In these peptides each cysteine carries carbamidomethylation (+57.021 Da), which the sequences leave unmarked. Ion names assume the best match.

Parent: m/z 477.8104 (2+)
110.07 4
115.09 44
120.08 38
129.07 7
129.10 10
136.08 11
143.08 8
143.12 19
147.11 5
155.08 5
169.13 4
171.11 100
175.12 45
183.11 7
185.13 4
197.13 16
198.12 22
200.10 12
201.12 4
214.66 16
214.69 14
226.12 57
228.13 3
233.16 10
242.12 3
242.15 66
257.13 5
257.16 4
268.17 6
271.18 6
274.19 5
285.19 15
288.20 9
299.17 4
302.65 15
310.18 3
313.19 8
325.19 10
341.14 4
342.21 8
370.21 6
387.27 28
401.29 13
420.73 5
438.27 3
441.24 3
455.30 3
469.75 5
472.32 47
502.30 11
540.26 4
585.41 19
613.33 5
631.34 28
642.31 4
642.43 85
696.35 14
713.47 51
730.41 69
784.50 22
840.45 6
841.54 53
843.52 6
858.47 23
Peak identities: y1 = 175.12 | y2 = 288.20 | y3 = 401.29 | y4 = 472.32 | y5 = 585.41 | y6 = 642.43 | y7 = 713.47 | y8 = 784.50 | b2 = 171.11 | b3 = 242.15 | b4 = 313.19 | b5 = 370.21 | y2-NH3 = 271.18 | y4-NH3 = 455.30 | a2 = 143.12 | a4 = 285.19 | a5 = 342.21 | int(AA-CO) = 115.09 | int(GA) = 129.07 | int(AA) = 143.08 | int(LA) = 185.13 | int(GAA) = 200.10 | int(GAAG) = 257.13
Best match: LGAAGLALLR 99%
Modifications: none
Molecular formula: C43H79N13O11
Mass error: +4.2 ppm
Matched intensity: 52%
Backbone bonds with an ion: 8 of 9
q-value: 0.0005
Observed mass: 953.606 Da
Order taken from the database: L1-G2

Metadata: The biological material was derived from Brachypodium distachyon. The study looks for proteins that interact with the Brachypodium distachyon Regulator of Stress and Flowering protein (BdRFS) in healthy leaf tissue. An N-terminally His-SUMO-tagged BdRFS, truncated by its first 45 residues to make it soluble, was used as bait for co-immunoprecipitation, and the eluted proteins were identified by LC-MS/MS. Recorded for this sample: material: leaf; health: healthy; extract: co-immunoprecipitation eluate, in-gel trypsin digest. The proteins were cleaved with trypsin. Instrument: Q Exactive HF; fragmentation: HCD.